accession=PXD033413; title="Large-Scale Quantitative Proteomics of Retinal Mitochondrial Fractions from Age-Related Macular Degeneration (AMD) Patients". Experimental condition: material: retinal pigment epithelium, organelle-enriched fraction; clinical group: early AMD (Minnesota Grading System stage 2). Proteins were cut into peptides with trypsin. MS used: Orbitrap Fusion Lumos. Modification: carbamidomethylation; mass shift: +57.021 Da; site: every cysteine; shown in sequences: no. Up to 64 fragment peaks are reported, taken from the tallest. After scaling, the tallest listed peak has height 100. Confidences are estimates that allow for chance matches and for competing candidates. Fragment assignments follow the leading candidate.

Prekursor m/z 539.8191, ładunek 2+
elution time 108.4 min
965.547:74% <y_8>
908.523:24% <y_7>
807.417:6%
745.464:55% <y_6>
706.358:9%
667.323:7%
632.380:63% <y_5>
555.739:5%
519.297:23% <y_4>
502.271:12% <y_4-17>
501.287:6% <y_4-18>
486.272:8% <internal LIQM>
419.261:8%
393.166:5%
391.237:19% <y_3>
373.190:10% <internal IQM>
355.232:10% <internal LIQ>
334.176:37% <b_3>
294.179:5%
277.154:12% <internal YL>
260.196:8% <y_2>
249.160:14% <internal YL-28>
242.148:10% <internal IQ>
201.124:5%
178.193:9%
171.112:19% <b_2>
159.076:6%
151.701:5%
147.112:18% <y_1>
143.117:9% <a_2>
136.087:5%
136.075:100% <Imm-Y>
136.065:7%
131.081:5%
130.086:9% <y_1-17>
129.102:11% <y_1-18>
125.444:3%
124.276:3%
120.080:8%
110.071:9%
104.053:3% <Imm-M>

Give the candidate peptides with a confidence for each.
LGYLIQMLK (99%)

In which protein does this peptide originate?
Ectonucleotide pyrophosphatase/phosphodiesterase family member 5 (ENPP5, Q9UJA9), residues 215 to 223.

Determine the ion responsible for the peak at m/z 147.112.
At m/z 147.112: y_1, corresponding to the last residue (K), charge 1+.

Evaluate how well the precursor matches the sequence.
Calculated m/z 539.8201 implies an error of -1.8 ppm.